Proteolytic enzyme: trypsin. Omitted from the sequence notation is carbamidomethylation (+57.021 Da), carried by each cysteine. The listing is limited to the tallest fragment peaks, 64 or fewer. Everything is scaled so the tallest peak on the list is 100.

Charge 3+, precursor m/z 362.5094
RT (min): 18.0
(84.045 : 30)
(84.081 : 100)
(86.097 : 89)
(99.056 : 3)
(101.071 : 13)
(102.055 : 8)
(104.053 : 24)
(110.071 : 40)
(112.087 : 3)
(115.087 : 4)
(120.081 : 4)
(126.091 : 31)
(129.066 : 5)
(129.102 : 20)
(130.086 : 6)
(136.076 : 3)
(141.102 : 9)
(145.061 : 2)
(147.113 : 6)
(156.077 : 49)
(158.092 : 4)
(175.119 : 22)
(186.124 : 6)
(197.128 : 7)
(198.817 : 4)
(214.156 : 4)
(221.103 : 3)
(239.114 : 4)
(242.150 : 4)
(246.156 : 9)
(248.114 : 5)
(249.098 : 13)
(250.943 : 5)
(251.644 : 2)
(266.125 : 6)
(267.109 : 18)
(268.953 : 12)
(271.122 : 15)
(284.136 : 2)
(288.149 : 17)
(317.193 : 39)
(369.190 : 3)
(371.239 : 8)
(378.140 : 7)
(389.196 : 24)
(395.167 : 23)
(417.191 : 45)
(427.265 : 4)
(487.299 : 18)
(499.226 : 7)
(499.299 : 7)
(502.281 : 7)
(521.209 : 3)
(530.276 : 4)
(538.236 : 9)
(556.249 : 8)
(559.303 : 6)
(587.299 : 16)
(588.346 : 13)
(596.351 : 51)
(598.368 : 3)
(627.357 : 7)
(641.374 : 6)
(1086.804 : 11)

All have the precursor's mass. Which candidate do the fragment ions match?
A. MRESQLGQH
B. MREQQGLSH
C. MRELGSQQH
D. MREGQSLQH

C

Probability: 0.99
Ion assignments: 84.045 -> imm. E-18 | 86.097 -> imm. L/I | 101.071 -> imm. Q | 102.055 -> imm. E | 104.053 -> imm. M | 110.071 -> imm. H | 112.087 -> imm. R-17 | 145.061 -> int(GS) | 156.077 -> y1 | 266.125 -> y2-18 | 267.109 -> y2-17 | 271.122 -> b2-17 | 284.136 -> y2 | 288.149 -> b2 | 389.196 -> a3 | 395.167 -> y3-17 | 417.191 -> b3 | 499.226 -> y4 | 502.281 -> a4 | 530.276 -> b4 | 538.236 -> y5-18 | 556.249 -> y5 | 559.303 -> a5 | 587.299 -> b5